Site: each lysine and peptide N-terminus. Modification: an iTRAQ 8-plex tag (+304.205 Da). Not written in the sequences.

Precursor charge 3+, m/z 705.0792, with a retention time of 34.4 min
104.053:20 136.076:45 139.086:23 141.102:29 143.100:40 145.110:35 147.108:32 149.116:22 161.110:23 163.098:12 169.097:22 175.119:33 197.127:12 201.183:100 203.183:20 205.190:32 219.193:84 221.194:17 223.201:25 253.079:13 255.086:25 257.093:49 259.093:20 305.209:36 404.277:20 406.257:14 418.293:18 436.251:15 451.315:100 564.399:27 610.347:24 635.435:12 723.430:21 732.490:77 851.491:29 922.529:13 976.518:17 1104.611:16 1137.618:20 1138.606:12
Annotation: 451.315 y1, 564.399 y2, 635.435 y3, 732.490 y4, 406.257 b1, 610.347 b3, 723.430 b4, 851.491 b5, 922.529 b6, 1137.618 b8, 104.053 imm. M, 305.209 cleaved tag
Candidates:
- TFGLQATNMLPALK (99%)
Modified residues: only the fixed ones | Share of listed intensity explained: 33% | Protein: Ubiquinone biosynthesis monooxygenase COQ6, mitochondrial (COQ6, A0A3Q1ECR3) | Protein's organism: Acanthochromis polyacanthus | Precursor neutral mass: 2112.216 Da

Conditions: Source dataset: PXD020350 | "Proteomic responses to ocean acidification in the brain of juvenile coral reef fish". Sample organism: Acanthochromis polyacanthus. Sample details: material: whole brain; time: juvenile, 5 weeks old; extract: protein, tryptic peptides, SCX fractionated; mixed channels: control and elevated CO2 (short-term, long-term, inter-generational) for sensitive and tolerant parental phenotypes. Proteolysis: trypsin. Acquisition instrument: Q Exactive HF.